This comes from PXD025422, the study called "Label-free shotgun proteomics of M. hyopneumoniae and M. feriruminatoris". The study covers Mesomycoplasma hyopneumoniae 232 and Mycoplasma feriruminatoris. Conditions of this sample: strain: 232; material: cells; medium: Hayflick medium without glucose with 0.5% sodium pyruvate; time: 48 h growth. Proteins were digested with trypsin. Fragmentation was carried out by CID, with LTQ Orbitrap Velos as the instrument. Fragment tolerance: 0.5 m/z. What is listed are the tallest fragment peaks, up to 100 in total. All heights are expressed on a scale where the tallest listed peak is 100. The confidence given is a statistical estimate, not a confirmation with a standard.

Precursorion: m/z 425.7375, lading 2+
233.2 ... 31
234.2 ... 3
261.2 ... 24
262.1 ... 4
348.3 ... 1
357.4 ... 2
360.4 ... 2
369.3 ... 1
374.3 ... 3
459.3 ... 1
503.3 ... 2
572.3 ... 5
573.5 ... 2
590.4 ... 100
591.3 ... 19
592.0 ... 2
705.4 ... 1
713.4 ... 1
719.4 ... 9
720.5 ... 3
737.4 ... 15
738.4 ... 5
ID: IFSELNK, very strong, 99%
Modified residues: none
Formula: C39H63N9O12
Calculated monoisotopic mass: 849.4596 Da
Precursor mass error: +1.0 ppm
Backbone bonds with an ion: 4 of 6
Protein: P146 adhesin like-protein, p97 paralog (p146, Q5ZZM3)
Protein positions: 916-922
Protein's organism: Mesomycoplasma hyopneumoniae
Order not shown by the fragments: L5-K7
Marked peaks: {"233.2": "a2", "261.2": "y2 or b2", "348.3": "b3", "357.4": "y3-NH3", "374.3": "y3", "459.3": "b4-H2O", "503.3": "y4", "590.4": "y5", "591.3": "y5 isotope", "719.4": "y6-H2O", "737.4": "y6", "738.4": "y6 isotope"}